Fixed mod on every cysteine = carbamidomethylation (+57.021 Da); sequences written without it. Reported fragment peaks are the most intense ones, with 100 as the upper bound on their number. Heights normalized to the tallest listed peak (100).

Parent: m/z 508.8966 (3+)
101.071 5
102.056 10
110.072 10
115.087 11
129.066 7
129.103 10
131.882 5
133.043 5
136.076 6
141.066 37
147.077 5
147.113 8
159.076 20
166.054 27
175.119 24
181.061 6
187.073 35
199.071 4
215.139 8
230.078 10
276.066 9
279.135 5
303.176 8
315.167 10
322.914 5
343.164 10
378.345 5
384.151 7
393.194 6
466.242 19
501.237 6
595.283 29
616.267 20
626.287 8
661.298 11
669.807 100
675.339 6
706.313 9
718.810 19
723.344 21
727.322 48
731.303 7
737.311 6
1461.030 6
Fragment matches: 175.119: y1+ +R | 303.176: y2+ +Q | 466.242: y3+ +Y | 595.283: y4+ +E | 723.344: y5+ +Q | 626.287: y9++ | 669.807: y10++ +S | 727.322: y11++ +D | 187.073: b2+ +AD | 706.313: y5-NH3+ | 661.298: y10-NH3++ | 718.810: y11-NH3++ | 159.076: a2+ | 101.071: immonium Q | 102.056: immonium E | 136.076: immonium Y
Best hit: ADSERQN[+0.9840]QEYQR (about even, 60%) / ADSERQ[+0.9840]NQEYQR (less likely, 35%)
The fragments leave the site open.
Protein: Keratin, type I cytoskeletal 19 (KRT19, P08727) | Protein positions: 354-365 | Taxon: Homo sapiens

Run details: Sample organism: Homo sapiens. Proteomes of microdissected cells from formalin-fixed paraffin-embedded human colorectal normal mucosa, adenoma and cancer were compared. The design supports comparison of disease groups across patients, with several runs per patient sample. Experimental condition: material: colorectal tissue, microdissected cells (FFPE); clinical group: cancer. enzyme=trypsin. Fragmentation used: HCD.